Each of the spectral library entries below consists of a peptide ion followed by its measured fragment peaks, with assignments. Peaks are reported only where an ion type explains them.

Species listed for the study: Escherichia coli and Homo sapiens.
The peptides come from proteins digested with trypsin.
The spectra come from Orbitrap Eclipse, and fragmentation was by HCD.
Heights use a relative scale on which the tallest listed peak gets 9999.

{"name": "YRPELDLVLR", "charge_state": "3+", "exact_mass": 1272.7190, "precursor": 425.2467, "x": [136.08,175.12,271.18,288.20,303.15,320.17,387.27,455.21,500.36,518.27,546.27,547.32,615.38,659.35,774.38], "ab": [9999,3632,1395,5264,3303,2324,6358,997,3702,1306,5564,4359,3222,1101,6076], "ann": ["imm. Y","y1","y2-NH3","y2","b2-NH3","b2","y3","int. PELD","y4","a4","b4","y9-NH3 2+","y5","b5","b6"]}
Certainty: very high